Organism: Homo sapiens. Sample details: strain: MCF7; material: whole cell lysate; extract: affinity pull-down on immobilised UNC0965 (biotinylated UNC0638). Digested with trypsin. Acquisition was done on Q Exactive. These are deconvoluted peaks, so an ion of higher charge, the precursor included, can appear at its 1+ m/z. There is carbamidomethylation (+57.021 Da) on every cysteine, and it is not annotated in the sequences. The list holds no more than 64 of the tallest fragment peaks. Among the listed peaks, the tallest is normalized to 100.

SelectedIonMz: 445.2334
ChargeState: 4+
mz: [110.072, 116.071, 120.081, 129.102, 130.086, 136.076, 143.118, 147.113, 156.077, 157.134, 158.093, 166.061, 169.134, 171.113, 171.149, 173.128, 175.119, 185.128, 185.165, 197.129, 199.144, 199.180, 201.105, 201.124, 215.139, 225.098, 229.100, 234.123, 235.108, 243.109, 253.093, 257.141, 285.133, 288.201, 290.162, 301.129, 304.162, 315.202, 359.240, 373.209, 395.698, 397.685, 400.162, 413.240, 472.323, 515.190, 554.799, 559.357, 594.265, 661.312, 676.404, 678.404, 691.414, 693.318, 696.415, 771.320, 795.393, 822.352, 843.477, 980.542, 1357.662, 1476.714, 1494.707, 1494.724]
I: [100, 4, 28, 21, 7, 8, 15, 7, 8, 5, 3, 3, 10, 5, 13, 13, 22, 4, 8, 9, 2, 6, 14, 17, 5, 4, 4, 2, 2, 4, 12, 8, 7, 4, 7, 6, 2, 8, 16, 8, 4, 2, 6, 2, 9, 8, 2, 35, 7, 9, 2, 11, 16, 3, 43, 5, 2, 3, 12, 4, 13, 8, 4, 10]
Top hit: LGLHDFDHFHSLAIR
Probability: 99%
Not ruled out: none
Modified residues: none
Intensity explained: 65%
Observed mass: 1776.904 Da
Order not fixed by the main ion series: L1-G2, D5-D7
Labelled peaks: 110.07 -> imm(H), 120.08 -> imm(F), 143.12 -> a2, 157.13 -> int. LA-CO, 158.09 -> y1-NH3, 171.11 -> b2, 173.13 -> int. SL-CO, 175.12 -> y1, 185.13 -> int. LA, 201.12 -> int. SL, 225.10 -> int. HS, 253.09 -> int. HD, 257.14 -> int. HF-CO, 285.13 -> int. HF, 288.20 -> y2, 359.24 -> y3, 400.16 -> int. HDF, 413.24 -> y7-H2O^2, 472.32 -> y4, 515.19 -> int. HDFD, 559.36 -> y5, 678.40 -> y6-H2O, 696.42 -> y6, 843.48 -> y7, 980.54 -> y8, 1357.66 -> y11, 1476.71 -> y12-H2O, 1494.72 -> y12